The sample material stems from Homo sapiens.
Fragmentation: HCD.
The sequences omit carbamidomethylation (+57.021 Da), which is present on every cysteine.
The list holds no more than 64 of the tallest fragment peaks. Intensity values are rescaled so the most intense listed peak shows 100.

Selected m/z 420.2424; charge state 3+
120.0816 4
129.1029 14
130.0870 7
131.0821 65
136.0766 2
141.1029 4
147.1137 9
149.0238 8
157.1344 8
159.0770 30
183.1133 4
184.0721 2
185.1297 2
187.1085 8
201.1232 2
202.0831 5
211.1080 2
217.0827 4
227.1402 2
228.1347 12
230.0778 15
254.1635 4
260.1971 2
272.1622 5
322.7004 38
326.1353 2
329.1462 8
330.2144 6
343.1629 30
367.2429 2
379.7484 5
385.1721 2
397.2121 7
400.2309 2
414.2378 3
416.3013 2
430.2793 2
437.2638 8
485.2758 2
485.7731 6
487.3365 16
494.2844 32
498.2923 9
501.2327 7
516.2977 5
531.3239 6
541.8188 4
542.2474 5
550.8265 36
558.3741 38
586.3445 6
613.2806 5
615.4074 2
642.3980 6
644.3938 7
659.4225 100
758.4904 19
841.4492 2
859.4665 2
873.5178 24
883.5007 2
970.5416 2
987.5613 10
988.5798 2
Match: SALNDVTAARKL - confident
Monoisotopic mass: 1257.7041 Da
Error: +1.0 ppm
Intensity explained: 76%
Backbone bonds with an ion: 10 of 11
Assignments: y2 260.1971, y3 416.3013, y4 487.3365, y5 558.3741, y6 659.4225, y6^2 330.2144, y7 758.4904, y7^2 379.7484, y8 873.5178, y8^2 437.2638, y9 987.5613, y9^2 494.2844, y10^2 550.8265, y11^2 586.3445, b2 159.0770, b3 272.1622, b5 501.2327, y6-NH3 642.3980, y9-NH3 970.5416, y9-H2O^2 485.2758, y9-NH3^2 485.7731, y10-H2O^2 541.8188, a2 131.0821, precursor-H2O^3 414.2378, internal AL-CO 157.1344, internal VT-H2O 183.1133, internal AL 185.1297, internal VT 201.1232, internal ND-CO 202.0831, internal LN 228.1347, internal ND 230.0778, internal NDV 329.1462, internal LND 343.1629, internal TAAR 400.2309